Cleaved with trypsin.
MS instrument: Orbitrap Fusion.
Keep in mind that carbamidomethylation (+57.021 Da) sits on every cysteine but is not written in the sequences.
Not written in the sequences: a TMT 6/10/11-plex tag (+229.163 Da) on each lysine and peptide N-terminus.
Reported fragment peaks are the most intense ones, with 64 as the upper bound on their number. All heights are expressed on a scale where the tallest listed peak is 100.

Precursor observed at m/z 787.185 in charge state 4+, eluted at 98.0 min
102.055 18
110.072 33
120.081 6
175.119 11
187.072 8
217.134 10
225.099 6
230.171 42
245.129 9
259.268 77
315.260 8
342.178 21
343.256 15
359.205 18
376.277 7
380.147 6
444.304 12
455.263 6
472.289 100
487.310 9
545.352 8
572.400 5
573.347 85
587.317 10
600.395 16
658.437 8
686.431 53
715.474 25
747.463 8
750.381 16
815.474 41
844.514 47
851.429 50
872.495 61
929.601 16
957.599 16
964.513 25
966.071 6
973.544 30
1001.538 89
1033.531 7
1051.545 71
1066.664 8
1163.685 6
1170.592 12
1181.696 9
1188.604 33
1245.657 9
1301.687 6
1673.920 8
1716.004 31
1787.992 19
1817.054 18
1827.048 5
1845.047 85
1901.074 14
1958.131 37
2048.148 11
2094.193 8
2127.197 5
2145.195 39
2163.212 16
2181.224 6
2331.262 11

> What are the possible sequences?
LTEIEGEPFLKELHSITYDLPSR, almost certain

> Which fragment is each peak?
immonium E: 102.055
immonium H: 110.072
immonium F: 120.081
y1: 175.119
int EG: 187.072
int HS: 225.099
intact tag: 230.171
y2-NH3: 245.129
a1: 315.260
y3-NH3: 342.178
b1: 343.256
y3: 359.205
int TYD: 380.147
b2: 444.304
y4-NH3: 455.263
y4: 472.289
int KE: 487.310
a3: 545.352
b3: 573.347
y5: 587.317
int LKE: 600.395
a4: 658.437
b4: 686.431
int PFLK: 715.474
int FLKE: 747.463
y6: 750.381
b5: 815.474
int PFLKE: 844.514
y7: 851.429
b6: 872.495
int PFLKEL: 957.599
y8: 964.513
a7: 973.544
b7: 1001.538
y9-H2O: 1033.531
y9: 1051.545
y10-H2O: 1170.592
y10: 1188.604
b9: 1245.657
y11: 1301.687
b11: 1716.004
y13: 1787.992
a12: 1817.054
b12-H2O: 1827.048
b12: 1845.047
y14: 1901.074
b13: 1958.131
y15: 2048.148
y16-H2O: 2127.197
y16: 2145.195
y18: 2331.262